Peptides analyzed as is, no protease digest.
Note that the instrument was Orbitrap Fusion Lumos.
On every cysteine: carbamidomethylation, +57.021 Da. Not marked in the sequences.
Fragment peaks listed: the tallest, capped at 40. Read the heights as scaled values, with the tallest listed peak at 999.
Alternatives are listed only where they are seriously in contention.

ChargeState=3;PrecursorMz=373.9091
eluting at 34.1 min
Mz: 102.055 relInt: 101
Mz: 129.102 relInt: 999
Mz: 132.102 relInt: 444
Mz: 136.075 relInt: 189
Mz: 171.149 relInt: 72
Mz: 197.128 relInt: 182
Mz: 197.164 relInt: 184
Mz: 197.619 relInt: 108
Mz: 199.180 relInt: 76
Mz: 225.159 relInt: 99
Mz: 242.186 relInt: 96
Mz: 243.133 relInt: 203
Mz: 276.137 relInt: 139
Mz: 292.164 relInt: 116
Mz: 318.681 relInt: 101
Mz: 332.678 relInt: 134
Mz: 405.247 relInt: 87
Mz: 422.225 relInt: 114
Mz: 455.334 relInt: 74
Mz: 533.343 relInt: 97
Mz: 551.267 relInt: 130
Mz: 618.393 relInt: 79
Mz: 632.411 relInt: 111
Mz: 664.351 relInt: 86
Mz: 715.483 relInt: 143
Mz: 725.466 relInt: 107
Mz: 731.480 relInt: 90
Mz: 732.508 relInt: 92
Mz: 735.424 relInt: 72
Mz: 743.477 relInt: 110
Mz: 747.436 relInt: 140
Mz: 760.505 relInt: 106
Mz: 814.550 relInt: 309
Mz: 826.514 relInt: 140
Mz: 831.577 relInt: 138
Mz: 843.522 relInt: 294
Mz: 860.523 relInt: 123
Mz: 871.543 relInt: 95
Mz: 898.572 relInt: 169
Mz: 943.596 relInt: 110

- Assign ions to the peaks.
  y1 132.102, y2-18 243.133, imm Y 136.075, y7-18 860.523, b6-17 743.477, b6 760.505, imm E 102.055, b2-17 225.159, b4 533.343, b2 242.186, a6 732.508, b3 405.247, int KKVV 455.334

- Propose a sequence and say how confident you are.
  KLYKKVVEL
Match probability: 0.99

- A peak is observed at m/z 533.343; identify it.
  m/z 533.343 is due to b4, that is, the first 4 residues (KLYK), charge 1+.